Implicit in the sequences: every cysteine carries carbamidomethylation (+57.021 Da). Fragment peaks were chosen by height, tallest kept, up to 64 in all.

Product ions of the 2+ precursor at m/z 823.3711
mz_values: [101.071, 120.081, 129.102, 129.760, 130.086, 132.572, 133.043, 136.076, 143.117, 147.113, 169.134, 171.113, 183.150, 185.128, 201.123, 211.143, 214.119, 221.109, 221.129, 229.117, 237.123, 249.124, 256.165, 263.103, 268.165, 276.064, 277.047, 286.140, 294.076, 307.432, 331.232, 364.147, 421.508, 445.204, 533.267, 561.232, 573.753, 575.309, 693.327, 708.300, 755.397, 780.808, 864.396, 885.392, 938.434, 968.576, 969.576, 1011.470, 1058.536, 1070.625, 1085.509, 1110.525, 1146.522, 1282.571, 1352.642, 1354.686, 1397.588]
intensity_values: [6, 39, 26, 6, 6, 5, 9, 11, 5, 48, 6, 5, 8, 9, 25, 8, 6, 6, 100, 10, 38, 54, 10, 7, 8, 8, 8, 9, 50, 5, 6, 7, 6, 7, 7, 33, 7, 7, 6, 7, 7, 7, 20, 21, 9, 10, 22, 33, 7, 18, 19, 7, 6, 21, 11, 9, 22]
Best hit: TFDGDVFRFPGLCD
Match probability: 0.99
Modified residues: only the fixed ones
Observed mass: 1644.728 Da
Residues whose order the peaks leave open: T1-F2, G4-D5, P10-L12, C13-D14
Fragment assignments: 221.129 a2; 249.124 b2; 294.076 y2; 120.081 imm(F); 1011.470 y8; 561.232 y5; 1397.588 y12; 1282.571 y11; 864.396 y7; 1085.509 b9; 1352.642 b12; 938.434 b8; 133.043 imm(C(cam)); 276.064 y2-18; 268.165 PGL internal; 708.300 y6; 1110.525 y9; 364.147 b3; 263.103 FD internal; 143.117 GL-28 internal; 171.113 GL internal

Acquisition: The sample was sourced from Homo sapiens. The sample: material: colorectal tissue, microdissected cells (FFPE); clinical group: normal mucosa. The technique used to fragment the peptides was HCD.